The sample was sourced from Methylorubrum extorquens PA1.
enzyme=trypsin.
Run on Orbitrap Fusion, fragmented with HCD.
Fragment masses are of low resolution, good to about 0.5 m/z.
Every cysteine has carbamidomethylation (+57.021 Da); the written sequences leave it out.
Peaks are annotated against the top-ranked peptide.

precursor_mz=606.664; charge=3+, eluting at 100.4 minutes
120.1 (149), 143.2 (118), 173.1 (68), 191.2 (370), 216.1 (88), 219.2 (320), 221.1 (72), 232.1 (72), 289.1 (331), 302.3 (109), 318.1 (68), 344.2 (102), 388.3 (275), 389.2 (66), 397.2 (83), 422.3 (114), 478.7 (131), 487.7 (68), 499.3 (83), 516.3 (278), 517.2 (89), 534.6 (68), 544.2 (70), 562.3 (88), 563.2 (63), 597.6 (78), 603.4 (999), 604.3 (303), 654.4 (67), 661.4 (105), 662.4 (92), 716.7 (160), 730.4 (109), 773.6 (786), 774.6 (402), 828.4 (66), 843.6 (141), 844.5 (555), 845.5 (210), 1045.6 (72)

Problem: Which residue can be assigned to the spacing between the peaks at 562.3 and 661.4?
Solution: The step is 99.1; valine (V) has residue mass 99.1 and matches it.

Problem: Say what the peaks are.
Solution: 120.1 immonium F; 191.2 a2; 219.2 b2; 289.1 y3; 302.3 y6^2+; 318.1 b3; 388.3 y4; 389.2 y4 isotope; 487.7 b9^2+; 499.3 y5-NH3; 516.3 y5; 517.2 y5 isotope; 544.2 b5-H2O; 562.3 b5; 603.4 y6; 604.3 y6 isotope; 661.4 b6; 773.6 y8; 774.6 y8 isotope; 843.6 b8-H2O; 844.5 y9; 845.5 y9 isotope; 1045.6 b10

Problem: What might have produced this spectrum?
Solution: AFVEDVLSIAGISQVGGR - confident

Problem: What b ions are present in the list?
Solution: b2, b3, b5, b6, b9 and b10.

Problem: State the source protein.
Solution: ATP phosphoribosyltransferase regulatory subunit (KEC54_08665, A0AAX3WJA5), residues 211 to 228 (other genes whose proteins hold it: 1).

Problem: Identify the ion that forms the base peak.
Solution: The peak at m/z 603.4 is the ion y6, which here means the last 6 residues (SQVGGR), charge 1+.